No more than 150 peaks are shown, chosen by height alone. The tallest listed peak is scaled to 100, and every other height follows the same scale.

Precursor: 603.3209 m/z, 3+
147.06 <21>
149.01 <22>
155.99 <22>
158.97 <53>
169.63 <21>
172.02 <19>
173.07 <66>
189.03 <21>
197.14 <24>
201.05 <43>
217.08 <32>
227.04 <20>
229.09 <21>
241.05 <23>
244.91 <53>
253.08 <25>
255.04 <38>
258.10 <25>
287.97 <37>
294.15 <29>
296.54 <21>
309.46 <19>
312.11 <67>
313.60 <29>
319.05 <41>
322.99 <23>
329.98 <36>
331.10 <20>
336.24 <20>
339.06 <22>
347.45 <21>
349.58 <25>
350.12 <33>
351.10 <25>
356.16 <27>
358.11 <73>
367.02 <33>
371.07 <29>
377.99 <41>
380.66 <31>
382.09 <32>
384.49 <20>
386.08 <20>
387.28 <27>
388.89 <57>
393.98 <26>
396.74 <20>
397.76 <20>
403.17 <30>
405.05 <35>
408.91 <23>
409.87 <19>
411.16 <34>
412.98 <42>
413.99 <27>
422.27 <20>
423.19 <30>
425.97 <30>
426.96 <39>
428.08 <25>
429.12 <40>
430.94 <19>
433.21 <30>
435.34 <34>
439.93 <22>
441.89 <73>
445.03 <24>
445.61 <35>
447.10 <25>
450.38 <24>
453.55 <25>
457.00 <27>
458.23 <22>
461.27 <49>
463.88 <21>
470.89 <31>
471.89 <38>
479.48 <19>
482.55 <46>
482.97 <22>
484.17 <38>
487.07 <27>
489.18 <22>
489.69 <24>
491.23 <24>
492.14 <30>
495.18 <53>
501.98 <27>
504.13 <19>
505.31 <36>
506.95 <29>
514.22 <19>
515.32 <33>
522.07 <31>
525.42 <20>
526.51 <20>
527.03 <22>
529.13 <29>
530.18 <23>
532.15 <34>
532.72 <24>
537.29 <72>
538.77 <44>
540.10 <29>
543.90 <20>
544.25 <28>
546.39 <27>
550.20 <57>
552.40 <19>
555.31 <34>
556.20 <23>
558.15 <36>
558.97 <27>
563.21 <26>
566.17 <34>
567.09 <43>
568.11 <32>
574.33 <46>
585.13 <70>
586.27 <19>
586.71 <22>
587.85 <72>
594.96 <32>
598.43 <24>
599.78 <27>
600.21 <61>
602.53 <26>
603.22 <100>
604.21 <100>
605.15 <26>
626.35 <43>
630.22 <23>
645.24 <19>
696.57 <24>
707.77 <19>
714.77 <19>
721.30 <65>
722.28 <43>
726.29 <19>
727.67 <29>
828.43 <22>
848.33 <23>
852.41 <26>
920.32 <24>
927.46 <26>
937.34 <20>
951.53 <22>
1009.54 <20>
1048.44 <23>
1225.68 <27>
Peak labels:
147.06 → y1 +K
574.33 → y5
721.30 → y6 +F
937.34 → y8 +SE
201.05 → b2 +SL
558.15 → b5 +PFL
544.25 → b10^2
229.09 → y2-NH3
552.40 → y10-H2O^2
173.07 → a2
Leading candidate: SLPFLEIASEFQEAVK - strong, 90%
Elemental formula: C84H130N18O26; Monoisotopic mass: 1806.9404 Da; Error: +0.3 ppm; Matched intensity: 8%; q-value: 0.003; Neutral mass: 1806.941 Da

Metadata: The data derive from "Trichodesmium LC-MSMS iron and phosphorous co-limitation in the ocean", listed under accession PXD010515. The material is from Trichodesmium erythraeum IMS101. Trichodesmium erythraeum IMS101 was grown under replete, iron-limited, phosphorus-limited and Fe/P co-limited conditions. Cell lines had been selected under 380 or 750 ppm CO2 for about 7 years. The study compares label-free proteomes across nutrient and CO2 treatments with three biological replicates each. The protein sample was treated with trypsin for digestion. Analysis was carried out on Orbitrap Fusion. Expect fragment mass errors of up to 0.5 m/z.